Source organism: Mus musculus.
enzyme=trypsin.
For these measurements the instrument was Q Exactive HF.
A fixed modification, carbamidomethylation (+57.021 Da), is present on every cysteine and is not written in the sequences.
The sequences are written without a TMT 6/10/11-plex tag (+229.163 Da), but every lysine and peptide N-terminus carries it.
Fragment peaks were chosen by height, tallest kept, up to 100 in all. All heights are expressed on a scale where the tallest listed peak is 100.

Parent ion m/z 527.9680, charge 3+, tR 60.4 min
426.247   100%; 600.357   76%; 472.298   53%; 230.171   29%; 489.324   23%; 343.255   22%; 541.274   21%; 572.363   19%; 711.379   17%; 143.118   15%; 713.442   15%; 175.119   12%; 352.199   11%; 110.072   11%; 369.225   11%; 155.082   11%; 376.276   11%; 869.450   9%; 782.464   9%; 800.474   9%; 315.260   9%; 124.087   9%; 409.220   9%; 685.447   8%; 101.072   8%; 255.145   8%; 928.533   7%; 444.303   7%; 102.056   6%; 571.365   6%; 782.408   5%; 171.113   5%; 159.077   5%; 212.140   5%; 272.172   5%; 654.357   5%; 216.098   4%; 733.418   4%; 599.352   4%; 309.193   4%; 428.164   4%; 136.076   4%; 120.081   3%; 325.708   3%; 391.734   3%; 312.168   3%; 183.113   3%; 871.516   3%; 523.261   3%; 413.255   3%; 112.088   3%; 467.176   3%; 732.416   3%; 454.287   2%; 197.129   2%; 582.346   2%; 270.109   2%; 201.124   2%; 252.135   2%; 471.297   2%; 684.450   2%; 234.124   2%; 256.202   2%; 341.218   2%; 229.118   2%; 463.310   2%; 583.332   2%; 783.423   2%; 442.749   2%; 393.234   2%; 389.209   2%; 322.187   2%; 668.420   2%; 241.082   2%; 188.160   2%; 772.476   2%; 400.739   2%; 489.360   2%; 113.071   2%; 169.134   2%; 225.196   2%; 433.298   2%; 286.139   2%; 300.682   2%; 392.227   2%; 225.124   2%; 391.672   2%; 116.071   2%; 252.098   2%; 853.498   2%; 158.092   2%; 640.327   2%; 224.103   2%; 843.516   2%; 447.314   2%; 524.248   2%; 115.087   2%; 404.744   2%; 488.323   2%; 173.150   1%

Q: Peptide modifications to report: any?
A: No, none.

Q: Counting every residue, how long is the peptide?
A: Number of residues: 13.

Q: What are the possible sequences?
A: LEQLSAGLDGPPR
Confidence: 99%

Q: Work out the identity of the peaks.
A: y1 175.119, y2 272.172, y3 369.225, y4 426.247, y5 541.274, y6 654.357, y7 711.379, y9 869.450, b1 343.255, b2 472.298, b3 600.357, b4 713.442, b5 800.474, b6 871.516, b7 928.533, y1-17 158.092, y2-17 255.145, y3-17 352.199, y4-17 409.220, y5-18 523.261, y5-17 524.248, b2-18 454.287, b3-18 582.346, b3-17 583.332, b5-18 782.464, b6-18 853.498, a1 315.260, a2 444.303, a3 572.363, a4 685.447, a5 772.476, a6 843.516, GL-28 internal 143.118, GP internal 155.082, SA internal 159.077, GL internal 171.113, LS-18 internal 183.113, LS internal 201.124, SAG internal 216.098, LD internal 229.118, GPP internal 252.135, DGP internal 270.109, GLD internal 286.139, Q immonium 101.072, E immonium 102.056, R-17 immonium 112.088, cleaved tag 230.171

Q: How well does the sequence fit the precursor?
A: Using the theoretical m/z of 527.9648, one obtains an error of +6.1 ppm.

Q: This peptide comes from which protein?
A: Adenylyl cyclase-associated protein 2 (Cap2, Q9CYT6), residues 18 to 30.